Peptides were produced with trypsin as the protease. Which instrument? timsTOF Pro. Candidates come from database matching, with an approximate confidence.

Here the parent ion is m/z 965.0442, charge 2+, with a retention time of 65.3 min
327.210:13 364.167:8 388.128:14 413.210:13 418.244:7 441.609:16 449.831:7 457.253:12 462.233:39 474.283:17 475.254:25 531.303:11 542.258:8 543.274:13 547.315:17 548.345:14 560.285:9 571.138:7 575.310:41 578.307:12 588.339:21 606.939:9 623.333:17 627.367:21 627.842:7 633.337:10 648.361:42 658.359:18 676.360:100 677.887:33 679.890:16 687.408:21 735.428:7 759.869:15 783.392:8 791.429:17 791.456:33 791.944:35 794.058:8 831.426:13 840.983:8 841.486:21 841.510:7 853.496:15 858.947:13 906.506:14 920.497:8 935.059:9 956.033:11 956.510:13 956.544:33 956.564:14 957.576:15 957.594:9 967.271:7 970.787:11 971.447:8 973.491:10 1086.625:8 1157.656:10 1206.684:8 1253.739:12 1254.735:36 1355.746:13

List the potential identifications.
TFVNITPAEVGILVGKDR
Probability correct: 99%

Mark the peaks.
418.244: y3 | 457.253: y4-18 | 462.233: b4 | 475.254: y4 | 575.310: b5 | 627.367: y12(2+) | 658.359: b6-18 | 676.360: b6 | 677.887: y13(2+) | 687.408: y6 | 791.456: y15(2+) | 840.983: y16(2+) | 956.033: parent-18(2+) | 956.544: parent-17(2+) | 973.491: b9 | 1253.739: y12 | 1355.746: b13

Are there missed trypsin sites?
1 altogether: after K16.